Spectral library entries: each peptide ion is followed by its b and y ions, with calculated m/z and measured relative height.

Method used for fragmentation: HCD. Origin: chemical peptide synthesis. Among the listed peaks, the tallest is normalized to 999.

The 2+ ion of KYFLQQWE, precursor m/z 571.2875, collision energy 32
148.0604 999 y1
292.1656 220 b2
334.1397 739 y2
439.2340 400 b3
552.3181 669 b4
680.3766 390 b5
808.4352 979 b6
994.5145 110 b7

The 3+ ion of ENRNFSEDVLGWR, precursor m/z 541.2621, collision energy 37
175.1190 749 y1
266.1555 40 y4(2+)
361.1983 60 y2
418.2197 999 y3
514.2368 70 b4
531.3038 979 y4
630.3722 220 y5
661.3052 120 b5
745.3992 310 y6
748.3373 130 b6
874.4418 120 y7
877.3799 60 b7
961.4738 90 y8
992.4068 679 b8
1091.4752 90 b9

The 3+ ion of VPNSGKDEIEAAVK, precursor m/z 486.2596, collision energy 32
147.1128 682 y1
197.1284 244 b2
246.1812 292 y2
317.2183 146 y3
388.2554 317 y4
398.2034 49 b4
501.7769 73 y9(2+)
517.2980 414 y5
530.2877 171 y10(2+)
570.7802 49 b11(2+)
573.8037 585 y11(2+)
606.2988 24 b12(2+)
630.3821 171 y6
630.8251 999 y12(2+)
679.3515 902 y13(2+)
759.4247 98 y7
874.4517 195 y8
1059.5681 73 y10
1146.6001 49 y11
1211.5902 24 b12

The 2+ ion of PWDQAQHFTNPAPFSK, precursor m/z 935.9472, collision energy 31
147.1128 40 y1
234.1448 290 y2
284.1393 150 b2
381.2133 80 y3
399.1663 190 b3
478.2660 999 y4
527.2249 110 b4
549.3031 50 y5
556.2514 20 b9(2+)
598.2620 90 b5
613.2729 140 b10(2+)
646.3559 300 y6
661.7993 60 b11(2+)
697.3178 60 b12(2+)
726.3206 80 b6
736.8677 30 y13(2+)
745.8442 20 b13(2+)
760.3988 80 y7
794.3812 60 y14(2+)
819.3784 20 b14(2+)
861.4465 90 y8
863.3795 140 b7
887.4208 70 y15(2+)
1008.5149 120 y9
1010.4479 100 b8
1111.4956 80 b9
1145.5739 140 y10
1225.5385 160 b10
1273.6324 40 y11
1322.5913 30 b11
1344.6696 40 y12
1393.6284 170 b12
1472.7281 10 y13
1587.7550 20 y14

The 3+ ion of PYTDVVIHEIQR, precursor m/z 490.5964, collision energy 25
175.1190 20 y1
261.1234 140 b2
341.6852 190 y5(2+)
362.1711 40 b3
398.2272 80 y6(2+)
416.2616 80 y3
447.7614 50 y7(2+)
463.2425 110 b8(2+)
477.1980 60 b4
497.2956 140 y8(2+)
527.7639 50 b9(2+)
545.3042 200 y4
554.8091 100 y9(2+)
576.2664 80 b5
605.3329 999 y10(2+)
675.3348 100 b6
682.3631 270 y5
686.8646 699 y11(2+)
788.4189 40 b7
795.4471 130 y6
894.5156 40 y7

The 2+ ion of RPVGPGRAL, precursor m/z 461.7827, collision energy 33
132.1019 160 y1
203.1390 150 y2
254.1611 60 b2
257.1608 10 y5(2+)
282.6663 10 b6(2+)
353.2296 150 b3
359.2401 10 y3
360.7168 509 b7(2+)
383.7321 230 y8(2+)
396.2354 200 b8(2+)
410.2510 170 b4
507.3038 20 b5
513.3143 80 y5
564.3253 180 b6
570.3358 370 y6
669.4042 190 y7
766.4570 999 y8

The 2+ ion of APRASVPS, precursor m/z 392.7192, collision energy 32
169.0972 10 b2
203.1026 999 y2
325.1983 40 b3
396.2354 20 b4
483.2674 300 b5
582.3358 739 b6